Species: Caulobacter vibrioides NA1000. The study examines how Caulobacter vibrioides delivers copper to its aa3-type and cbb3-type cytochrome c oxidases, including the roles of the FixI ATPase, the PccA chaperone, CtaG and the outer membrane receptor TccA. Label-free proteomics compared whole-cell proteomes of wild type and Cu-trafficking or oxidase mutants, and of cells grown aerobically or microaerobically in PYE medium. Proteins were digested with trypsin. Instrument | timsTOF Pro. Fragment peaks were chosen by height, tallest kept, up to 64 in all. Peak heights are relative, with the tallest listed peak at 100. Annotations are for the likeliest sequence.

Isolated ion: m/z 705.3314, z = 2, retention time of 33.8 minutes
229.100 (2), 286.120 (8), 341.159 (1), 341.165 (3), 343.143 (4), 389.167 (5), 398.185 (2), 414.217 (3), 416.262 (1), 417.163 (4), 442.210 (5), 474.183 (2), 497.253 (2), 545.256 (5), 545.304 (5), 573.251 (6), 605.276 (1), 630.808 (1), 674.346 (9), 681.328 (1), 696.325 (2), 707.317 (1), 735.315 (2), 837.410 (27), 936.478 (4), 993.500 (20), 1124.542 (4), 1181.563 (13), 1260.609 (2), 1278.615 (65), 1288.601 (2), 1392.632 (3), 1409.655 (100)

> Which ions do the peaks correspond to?
416.262: y(3)
545.304: y(4)
674.346: y(5)
837.410: y(6)
936.478: y(7)
993.500: y(8)
497.253: y(8)²⁺
1124.542: y(9)
1181.563: y(10)
1278.615: y(11)
229.100: b(2)
286.120: b(3)
417.163: b(4)
474.183: b(5)
573.251: b(6)
1260.609: y(11)-H2O
630.808: y(11)-H2O²⁺
389.167: a(4)
545.256: a(6)
696.325: parent-H2O²⁺
1409.655: parent
343.143: PGMG internal
442.210: PGMGV internal
605.276: PGMGVY internal

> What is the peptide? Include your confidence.
MPGMGVYEEQIR (almost certain, 99%)

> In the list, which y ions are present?
y3, y4, y5, y6, y7, y8, y9, y10 and y11.

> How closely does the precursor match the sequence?
The error is +0.2 ppm, given a calculated m/z of 705.3312.

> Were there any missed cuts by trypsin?
There are none.